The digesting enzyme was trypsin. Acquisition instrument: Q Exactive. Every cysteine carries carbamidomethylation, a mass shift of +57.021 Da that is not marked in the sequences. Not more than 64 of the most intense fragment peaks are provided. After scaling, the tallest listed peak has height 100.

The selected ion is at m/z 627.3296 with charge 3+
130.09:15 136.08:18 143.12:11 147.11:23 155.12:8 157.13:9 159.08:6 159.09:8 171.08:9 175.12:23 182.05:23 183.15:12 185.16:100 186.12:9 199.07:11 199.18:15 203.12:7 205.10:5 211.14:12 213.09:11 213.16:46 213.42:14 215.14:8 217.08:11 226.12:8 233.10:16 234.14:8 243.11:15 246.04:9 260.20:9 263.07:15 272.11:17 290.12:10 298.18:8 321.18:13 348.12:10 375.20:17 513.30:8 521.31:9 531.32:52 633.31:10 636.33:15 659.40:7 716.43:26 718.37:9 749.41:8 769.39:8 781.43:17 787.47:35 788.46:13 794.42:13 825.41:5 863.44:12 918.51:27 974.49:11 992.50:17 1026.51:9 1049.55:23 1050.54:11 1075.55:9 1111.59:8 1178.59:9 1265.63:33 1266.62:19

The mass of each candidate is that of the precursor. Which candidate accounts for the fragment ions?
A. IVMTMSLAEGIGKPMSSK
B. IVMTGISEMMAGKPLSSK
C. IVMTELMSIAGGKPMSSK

Which one? B, IVMTGISEMMAGKPLSSK.

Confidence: 99%
Explained peaks: 130.09 y1-NH3, 147.11 y1, 159.08 int(TG), 183.15 int(PL-CO), 185.16 a2, 186.12 int(GK), 199.07 int(SE-H2O), 205.10 int(MT-CO), 211.14 int(PL), 213.16 b2, 217.08 int(SE), 233.10 int(MT), 234.14 y2, 272.11 int(MTG-H2O), 290.12 int(MTG), 298.18 int(PLS), 321.18 y3, 348.12 int(SEM), 513.30 y5-H2O, 531.32 y5, 633.31 y12++, 659.40 y6, 716.43 y7, 718.37 y14++, 787.47 y8, 825.41 y16-H2O++, 918.51 y9, 1049.55 y10, 1178.59 y11, 1265.63 y12